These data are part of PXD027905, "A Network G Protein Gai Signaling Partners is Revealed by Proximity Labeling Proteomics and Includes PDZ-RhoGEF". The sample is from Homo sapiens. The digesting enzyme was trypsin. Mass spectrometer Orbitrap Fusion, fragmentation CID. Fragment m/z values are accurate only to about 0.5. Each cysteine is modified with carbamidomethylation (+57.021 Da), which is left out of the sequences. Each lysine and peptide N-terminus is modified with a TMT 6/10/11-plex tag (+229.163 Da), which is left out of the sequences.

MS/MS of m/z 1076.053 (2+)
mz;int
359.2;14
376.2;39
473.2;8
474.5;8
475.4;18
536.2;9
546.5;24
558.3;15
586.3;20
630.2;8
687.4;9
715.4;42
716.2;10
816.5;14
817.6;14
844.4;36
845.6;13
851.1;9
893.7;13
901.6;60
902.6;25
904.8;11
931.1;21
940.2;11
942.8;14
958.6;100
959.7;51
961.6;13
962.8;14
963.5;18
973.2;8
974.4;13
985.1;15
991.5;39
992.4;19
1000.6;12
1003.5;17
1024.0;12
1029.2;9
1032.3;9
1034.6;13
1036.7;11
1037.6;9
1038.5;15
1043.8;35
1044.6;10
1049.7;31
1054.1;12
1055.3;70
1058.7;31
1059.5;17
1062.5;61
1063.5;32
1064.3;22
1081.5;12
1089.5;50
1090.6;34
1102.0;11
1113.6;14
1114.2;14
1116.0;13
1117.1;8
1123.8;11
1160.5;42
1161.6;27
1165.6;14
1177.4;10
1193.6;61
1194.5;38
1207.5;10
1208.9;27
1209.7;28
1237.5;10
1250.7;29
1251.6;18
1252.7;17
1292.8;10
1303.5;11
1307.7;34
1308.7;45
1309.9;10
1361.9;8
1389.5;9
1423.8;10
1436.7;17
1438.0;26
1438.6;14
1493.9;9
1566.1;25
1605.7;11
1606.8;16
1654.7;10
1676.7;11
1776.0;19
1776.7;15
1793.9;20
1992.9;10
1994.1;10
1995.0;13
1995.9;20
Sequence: ENIEEFAMGPEEAVK
Conf.: 99%
Modified residues: only the fixed ones | Calculated monoisotopic mass: 2150.0971 Da | Backbone bonds with an ion: 12 of 14 | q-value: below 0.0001 | From protein: Armadillo repeat-containing protein 6 (ARMC6, Q6NXE6) | Location: 42-56 | Species: Homo sapiens | Neutral mass: 2150.091 Da
Ion assignments:
* 359.2 = b(1)
* 376.2 = y(1)
* 473.2 = b(2)
* 475.4 = y(2)
* 546.5 = y(3)
* 558.3 = a(3)
* 586.3 = b(3)
* 687.4 = a(4)
* 715.4 = b(4)
* 844.4 = b(5)
* 845.6 = b(5) 13C
* 901.6 = y(6)
* 902.6 = y(6) 13C
* 958.6 = y(7)
* 959.7 = y(7) 13C
* 963.5 = a(6)
* 991.5 = b(6)
* 992.4 = b(6) 13C
* 1062.5 = b(7)
* 1063.5 = b(7) 13C
* 1089.5 = y(8)
* 1090.6 = y(8) 13C
* 1160.5 = y(9)
* 1161.6 = y(9) 13C
* 1165.6 = a(8)
* 1193.6 = b(8)
* 1194.5 = b(8) 13C
* 1250.7 = b(9)
* 1251.6 = b(9) 13C
* 1307.7 = y(10)
* 1436.7 = y(11)
* 1605.7 = b(12)
* 1676.7 = b(13)
* 1776.0 = b(14) or y(14)-NH3